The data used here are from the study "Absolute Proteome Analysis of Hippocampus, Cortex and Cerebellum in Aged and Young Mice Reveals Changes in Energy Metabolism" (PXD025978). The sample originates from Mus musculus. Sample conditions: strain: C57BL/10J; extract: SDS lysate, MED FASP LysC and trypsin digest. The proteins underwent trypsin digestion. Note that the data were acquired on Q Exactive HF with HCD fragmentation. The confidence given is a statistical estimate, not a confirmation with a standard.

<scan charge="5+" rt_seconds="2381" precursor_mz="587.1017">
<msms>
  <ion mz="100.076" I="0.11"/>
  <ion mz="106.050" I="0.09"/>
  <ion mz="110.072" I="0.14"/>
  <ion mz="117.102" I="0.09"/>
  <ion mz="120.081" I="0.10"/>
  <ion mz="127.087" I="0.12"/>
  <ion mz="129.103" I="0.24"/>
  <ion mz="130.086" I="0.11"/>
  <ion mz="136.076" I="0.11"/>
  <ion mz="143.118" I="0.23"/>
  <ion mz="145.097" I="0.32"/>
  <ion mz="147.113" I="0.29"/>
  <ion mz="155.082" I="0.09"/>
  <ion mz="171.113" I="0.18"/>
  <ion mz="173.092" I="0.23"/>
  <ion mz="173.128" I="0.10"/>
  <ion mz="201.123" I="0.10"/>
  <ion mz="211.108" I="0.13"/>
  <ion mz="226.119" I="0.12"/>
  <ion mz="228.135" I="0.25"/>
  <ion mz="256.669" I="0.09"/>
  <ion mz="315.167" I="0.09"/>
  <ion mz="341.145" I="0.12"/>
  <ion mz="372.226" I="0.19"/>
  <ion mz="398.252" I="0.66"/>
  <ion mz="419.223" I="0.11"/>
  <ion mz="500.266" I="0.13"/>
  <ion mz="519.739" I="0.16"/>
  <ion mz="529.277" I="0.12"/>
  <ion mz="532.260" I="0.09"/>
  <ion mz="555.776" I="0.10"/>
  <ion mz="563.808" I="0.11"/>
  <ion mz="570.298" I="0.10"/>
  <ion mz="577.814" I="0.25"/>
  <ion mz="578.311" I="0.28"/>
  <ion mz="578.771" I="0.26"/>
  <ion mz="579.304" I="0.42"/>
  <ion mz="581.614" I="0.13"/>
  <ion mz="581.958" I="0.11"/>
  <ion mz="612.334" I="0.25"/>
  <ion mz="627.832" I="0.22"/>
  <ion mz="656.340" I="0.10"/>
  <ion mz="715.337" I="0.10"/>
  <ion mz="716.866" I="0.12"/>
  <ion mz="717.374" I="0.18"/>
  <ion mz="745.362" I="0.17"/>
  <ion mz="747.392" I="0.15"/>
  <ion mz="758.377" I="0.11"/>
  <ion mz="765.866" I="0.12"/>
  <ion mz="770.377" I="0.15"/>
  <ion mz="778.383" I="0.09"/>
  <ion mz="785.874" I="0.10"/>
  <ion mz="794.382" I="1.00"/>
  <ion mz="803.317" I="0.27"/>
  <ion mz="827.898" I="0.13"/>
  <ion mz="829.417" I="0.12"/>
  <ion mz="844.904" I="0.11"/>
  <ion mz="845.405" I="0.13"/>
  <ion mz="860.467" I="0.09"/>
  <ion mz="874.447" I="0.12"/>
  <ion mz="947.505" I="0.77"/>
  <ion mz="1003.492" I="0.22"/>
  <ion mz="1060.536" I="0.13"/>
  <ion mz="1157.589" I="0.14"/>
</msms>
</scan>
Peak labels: 147.113 -> y1; 612.334 -> y6; 1060.536 -> y10; 1157.589 -> y11; 579.304 -> y11^2+; 627.832 -> y12^2+; 656.340 -> y13^2+; 770.377 -> y23^3+; 845.405 -> y25^3+; 398.252 -> b4; 716.866 -> b14^2+; 129.103 -> y1-H2O; 130.086 -> y1-NH3; 570.298 -> y11-H2O^2+; 778.383 -> b8-NH3; 758.377 -> b15-H2O^2+; 341.145 -> internal PQD; 110.072 -> H immonium; 717.374 -> b14^2+ isotope
Putative peptide: RVAAPQDGSPRAPETSGPPPVDHPPPSSK (90%)
Precursor error: +2.9 ppm; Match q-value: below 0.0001; Source protein: Steroid receptor RNA activator 1 (Sra1, Q80VJ2); Location: 40-68; Species: Mus musculus; Precursor neutral mass: 2930.472 Da